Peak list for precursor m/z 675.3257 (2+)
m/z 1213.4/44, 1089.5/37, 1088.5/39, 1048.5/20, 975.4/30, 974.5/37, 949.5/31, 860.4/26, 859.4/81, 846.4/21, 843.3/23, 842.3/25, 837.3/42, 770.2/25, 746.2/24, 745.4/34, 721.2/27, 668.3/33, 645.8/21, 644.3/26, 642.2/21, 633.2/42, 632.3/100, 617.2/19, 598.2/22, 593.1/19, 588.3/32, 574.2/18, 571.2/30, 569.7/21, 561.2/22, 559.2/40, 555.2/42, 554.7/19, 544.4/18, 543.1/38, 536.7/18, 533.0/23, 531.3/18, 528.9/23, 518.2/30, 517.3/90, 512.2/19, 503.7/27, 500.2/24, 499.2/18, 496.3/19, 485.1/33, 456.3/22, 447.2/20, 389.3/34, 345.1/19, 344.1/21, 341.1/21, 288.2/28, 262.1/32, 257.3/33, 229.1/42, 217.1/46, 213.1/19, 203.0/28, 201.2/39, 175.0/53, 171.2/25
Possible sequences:
  FNNDNIDQTLR	0.99
Mods: none; Formula: C56H88N18O21; Calculated mass: 1348.6371 Da; Precursor mass error: -0.2 ppm; Matched intensity: 34%; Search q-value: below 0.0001; From protein: DUF1350 domain-containing protein (Tery_0912, Q117L3); Precursor neutral mass: 1348.637 Da; Residues the ladder does not order: F1-N2
Peak annotations: 175.0 y1 +R, 288.2 y2 +L, 389.3 y3 +T, 517.3 y4 +Q, 632.3 y5 +D, 745.4 y6 +I, 859.4 y7 +N, 974.5 y8 +D, 1088.5 y9 +N, 262.1 b2 +FN, 499.2 y4-H2O, 500.2 y4-NH3, 518.2 y4 M+1, 633.2 y5 M+1, 860.4 y7 M+1

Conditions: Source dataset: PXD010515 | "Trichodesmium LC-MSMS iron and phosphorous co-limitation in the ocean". The biological material was derived from Trichodesmium erythraeum IMS101. Conditions of this sample: strain: IMS101. Proteins were cut into peptides with trypsin. For these measurements the instrument was Orbitrap Fusion. Fragment tolerance: 0.5 m/z.